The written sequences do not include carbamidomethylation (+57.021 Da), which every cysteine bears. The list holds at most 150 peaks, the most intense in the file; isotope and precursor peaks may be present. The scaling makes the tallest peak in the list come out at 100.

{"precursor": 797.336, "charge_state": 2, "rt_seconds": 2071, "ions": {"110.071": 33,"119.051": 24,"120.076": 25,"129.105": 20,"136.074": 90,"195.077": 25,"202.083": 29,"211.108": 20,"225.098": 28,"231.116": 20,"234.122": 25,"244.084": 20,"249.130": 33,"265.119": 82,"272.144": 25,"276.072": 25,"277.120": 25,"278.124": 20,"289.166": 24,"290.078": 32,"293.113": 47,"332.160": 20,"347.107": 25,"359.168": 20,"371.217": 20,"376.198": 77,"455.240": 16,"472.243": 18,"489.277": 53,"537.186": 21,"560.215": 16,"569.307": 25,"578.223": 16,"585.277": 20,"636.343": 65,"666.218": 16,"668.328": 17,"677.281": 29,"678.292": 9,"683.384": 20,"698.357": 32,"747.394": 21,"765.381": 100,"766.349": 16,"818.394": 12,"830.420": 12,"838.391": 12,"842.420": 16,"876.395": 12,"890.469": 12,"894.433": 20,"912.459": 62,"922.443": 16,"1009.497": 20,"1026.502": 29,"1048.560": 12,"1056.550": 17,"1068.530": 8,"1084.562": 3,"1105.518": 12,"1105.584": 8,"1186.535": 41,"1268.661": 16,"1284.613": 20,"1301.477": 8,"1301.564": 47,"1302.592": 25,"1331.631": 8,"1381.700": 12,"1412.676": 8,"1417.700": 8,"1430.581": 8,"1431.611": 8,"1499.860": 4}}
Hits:
1. YEDCNFEFISNR	very high, 99%
Modified residues: only the fixed ones
Formula: C69H96N18O24S
Calculated monoisotopic mass: 1592.6566 Da
Share of listed intensity explained: 46%
Bond coverage: 10 of 11
Source protein: CD59 glycoprotein (CD59, O77541)
Residues: 67-78
Precursor neutral mass: 1592.657 Da
Fragment annotation: 765.381 is y6, 136.074 is immonium Y, 265.119 is a2, 376.198 is y3, 636.343 is y5, 912.459 is y7, 489.277 is y4, 293.113 is b2, 1301.564 is y10, 1186.535 is y9, 202.083 is internal-SN, 1026.502 is y8, 277.120 is internal-FE, 289.166 is y2, 747.394 is y6-H2O, 359.168 is y3-NH3, 894.433 is y7-H2O, 472.243 is y4-NH3, 1430.581 is y11

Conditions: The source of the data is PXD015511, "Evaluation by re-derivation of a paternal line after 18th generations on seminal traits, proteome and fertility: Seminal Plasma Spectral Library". Biological source: Oryctolagus cuniculus. The study asks whether 18 generations of selection for daily weight gain in a paternal rabbit line changed semen traits, the seminal plasma and sperm proteome, and fertility, by comparing two groups re-derived from vitrified embryos. These runs form a spectral library: a pool of seminal plasma from both groups, split into gel slices and run in data-dependent mode to support later SWATH quantification. Pooled seminal plasma was resolved by 1D SDS-PAGE into 5 slices, in-gel trypsin digested, and analysed by nano-LC (C18, 30 min gradient) on a TripleTOF 5600 in data-dependent acquisition for a spectral library. Experimental condition: strain: paternal line R; material: seminal plasma; extract: 1D SDS-PAGE gel slices, in-gel trypsin digest. The digesting enzyme was trypsin. MS used: TripleTOF 5600.